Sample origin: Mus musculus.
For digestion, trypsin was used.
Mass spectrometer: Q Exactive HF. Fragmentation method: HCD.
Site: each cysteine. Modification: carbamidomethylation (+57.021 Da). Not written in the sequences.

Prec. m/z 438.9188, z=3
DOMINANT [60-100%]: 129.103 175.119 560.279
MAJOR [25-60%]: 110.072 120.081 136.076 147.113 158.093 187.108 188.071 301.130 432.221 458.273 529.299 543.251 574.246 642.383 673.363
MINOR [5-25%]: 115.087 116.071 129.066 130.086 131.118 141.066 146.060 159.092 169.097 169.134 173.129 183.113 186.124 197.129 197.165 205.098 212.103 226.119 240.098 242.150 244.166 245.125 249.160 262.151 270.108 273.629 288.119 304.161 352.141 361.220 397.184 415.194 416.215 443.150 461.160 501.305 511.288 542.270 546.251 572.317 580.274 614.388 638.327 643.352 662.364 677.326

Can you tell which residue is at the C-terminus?
It is arginine (R).

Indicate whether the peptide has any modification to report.
No reportable modification.

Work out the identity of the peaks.
y1 +R = 175.119; y2 +E = 304.161; y3 +Q = 432.221; y4 +Q = 560.279; y5 +L = 673.363; b2 +KG = 186.124; b4 +TE = 416.215; b5 +L = 529.299; b6 +L = 642.383; y1-NH3 = 158.093; y3-NH3 = 415.194; y4-H2O = 542.270; y4-NH3 = 543.251; b2-NH3 = 169.097; b5-H2O = 511.288; a5 = 501.305; a6 = 614.388; internal GTE-H2O = 270.108; internal GTE = 288.119

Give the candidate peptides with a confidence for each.
KGTELLLQQER - near certain